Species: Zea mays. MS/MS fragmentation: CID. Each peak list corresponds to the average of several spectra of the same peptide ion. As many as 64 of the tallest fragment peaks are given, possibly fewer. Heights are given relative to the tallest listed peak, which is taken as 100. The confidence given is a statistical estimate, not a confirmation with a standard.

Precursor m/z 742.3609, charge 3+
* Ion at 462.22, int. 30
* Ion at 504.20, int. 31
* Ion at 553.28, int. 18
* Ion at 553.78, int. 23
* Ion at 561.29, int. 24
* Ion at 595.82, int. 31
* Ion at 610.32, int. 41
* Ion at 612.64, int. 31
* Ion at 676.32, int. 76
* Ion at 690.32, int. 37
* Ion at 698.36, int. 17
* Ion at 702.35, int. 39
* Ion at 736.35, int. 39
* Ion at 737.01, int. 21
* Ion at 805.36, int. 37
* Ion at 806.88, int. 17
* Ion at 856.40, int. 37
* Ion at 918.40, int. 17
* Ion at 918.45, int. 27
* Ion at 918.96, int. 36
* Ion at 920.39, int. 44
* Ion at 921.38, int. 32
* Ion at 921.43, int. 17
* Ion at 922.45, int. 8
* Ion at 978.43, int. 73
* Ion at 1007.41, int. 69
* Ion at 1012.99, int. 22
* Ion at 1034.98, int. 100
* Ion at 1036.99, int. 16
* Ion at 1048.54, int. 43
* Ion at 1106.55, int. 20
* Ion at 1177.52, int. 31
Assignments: 462.22 (y4), 561.29 (y5), 676.32 (y6), 805.36 (y7), 920.39 (y8), 1007.41 (y9), 504.20 (y9^2+), 1177.52 (y11), 806.88 (y15^2+), 856.40 (y16^2+), 978.43 (y18^2+), 1034.98 (y19^2+), 690.32 (y19^3+), 1048.54 (b10), 553.28 (b11^2+), 918.40 (b9-NH3), 702.35 (b14-NH3^2+), 736.35 (p-H2O^3+), 553.78 (b11^2+ isotope)
Candidate: GVIDEVQHGLGLSDEDVEASR - 99%
Monoisotopic mass: 2224.0608 Da
Matched intensity: 71%
Bonds covered: 12 of 20